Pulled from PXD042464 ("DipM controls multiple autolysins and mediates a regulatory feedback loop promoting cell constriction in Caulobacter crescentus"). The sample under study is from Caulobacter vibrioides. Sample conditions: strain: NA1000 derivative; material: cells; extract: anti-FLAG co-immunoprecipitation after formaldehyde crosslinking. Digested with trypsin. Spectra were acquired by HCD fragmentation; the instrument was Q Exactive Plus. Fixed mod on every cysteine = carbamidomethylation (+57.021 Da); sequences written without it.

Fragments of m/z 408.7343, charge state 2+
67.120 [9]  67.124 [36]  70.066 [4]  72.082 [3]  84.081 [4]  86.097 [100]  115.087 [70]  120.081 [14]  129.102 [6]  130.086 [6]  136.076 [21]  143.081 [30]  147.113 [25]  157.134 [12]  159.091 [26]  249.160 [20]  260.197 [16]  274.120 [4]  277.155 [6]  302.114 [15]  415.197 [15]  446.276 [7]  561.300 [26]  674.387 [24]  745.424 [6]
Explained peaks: 147.113: y1; 260.197: y2; 446.276: y3; 561.300: y4; 674.387: y5; 745.424: y6; 143.081: b2; 129.102: y1-18; 130.086: y1-17; 115.087: a2; 274.120: DW-28 internal; 302.114: DW internal; 415.197: IDW internal; 84.081: imm K-17; 86.097: imm L/I; 159.091: imm W
Best hit: AAIDWIK (0.99)
Mods: none | Calculated mass: 815.4541 Da | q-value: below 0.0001 | From protein: Polyribonucleotide nucleotidyltransferase (pnp, B8GWZ0) | Organism: Caulobacter vibrioides | Order not shown by the fragments: none